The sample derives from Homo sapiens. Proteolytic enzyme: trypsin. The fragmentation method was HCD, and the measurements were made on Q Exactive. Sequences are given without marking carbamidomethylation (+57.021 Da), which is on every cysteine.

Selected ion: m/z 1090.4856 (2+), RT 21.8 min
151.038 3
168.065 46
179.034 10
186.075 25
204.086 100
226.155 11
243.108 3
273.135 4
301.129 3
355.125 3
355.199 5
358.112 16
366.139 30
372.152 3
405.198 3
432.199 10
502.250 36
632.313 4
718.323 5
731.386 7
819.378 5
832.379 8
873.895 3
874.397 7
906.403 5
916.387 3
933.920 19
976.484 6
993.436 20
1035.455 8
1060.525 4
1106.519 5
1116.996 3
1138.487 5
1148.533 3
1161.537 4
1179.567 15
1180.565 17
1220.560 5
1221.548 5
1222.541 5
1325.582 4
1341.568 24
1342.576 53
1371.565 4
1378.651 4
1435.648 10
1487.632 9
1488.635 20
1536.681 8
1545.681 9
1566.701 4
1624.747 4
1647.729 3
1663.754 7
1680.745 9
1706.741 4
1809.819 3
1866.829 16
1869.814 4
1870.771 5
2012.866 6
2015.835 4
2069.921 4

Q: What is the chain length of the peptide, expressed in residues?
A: 22 residues in total.

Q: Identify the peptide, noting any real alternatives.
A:
1) GQGEQGSTGGTNISSTSEPKEE, 99%

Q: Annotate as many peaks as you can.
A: 243.11 (b3) | 355.13 (b4-NH3) | 372.15 (b4) | 405.20 (y3) | 502.25 (y4) | 718.32 (y6) | 819.38 (y7) | 906.40 (y8) | 993.44 (y9) | 1106.52 (y10) | 1220.56 (y11) | 1435.65 (y14) | 1536.68 (y15) | 1680.75 (y17)

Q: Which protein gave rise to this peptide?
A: Extracellular matrix protein 1 (ECM1, Q16610), residues 519 to 540.

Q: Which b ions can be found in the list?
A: b3 and b4.

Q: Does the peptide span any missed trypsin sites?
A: The chain stayed uncut after K20, which makes 1.

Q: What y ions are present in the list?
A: y3, y4, y6, y7, y8, y9, y10, y11, y14, y15 and y17.